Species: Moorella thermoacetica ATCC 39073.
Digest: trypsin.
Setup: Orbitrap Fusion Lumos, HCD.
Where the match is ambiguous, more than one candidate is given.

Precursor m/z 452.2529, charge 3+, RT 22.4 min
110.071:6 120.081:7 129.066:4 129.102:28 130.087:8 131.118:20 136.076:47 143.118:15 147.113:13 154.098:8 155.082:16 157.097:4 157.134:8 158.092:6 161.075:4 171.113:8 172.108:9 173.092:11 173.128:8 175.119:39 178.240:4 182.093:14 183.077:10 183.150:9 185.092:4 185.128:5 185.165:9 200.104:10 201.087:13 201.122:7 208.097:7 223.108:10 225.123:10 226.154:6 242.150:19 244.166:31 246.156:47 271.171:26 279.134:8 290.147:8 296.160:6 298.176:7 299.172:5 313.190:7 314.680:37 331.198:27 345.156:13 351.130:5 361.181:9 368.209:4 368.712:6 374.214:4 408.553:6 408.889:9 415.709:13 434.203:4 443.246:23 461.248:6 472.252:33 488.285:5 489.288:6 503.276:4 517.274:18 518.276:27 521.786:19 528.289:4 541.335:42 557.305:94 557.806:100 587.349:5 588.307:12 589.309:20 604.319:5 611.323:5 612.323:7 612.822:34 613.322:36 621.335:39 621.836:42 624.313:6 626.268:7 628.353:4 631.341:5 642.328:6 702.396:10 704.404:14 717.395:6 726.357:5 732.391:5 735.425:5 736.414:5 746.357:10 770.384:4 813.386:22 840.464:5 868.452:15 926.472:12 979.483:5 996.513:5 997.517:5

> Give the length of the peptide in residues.
It contains 12 residues.

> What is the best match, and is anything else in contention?
1. IQAVISDRPEAR [firm, 99%]

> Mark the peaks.
y1	175.119
y2	246.156
y4	472.252
y5	628.353
y5(2+)	314.680
y7(2+)	415.709
y9(2+)	521.786
y10(2+)	557.305
y11(2+)	621.335
b2	242.150
b3	313.190
y1-17	158.092
y5-17	611.323
y6-17	726.357
y7-17	813.386
y8-17	926.472
y11-18(2+)	612.323
y11-17(2+)	612.822
b2-17	225.123
b3-17	296.160
internal QAV	299.172
y10(2+) iso1	557.806
y11-17(2+) iso1	613.322
y11(2+) iso1	621.836

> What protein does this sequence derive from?
Phosphoribosylglycinamide formyltransferase (purN, Q2RGU8), residues 35 to 46; number of other genes with the same peptide: 1.

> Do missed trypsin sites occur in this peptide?
No.

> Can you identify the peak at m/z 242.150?
That's b2 at m/z 242.150, in other words the first 2 residues (IQ), charge 1+.

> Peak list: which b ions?
b2 and b3.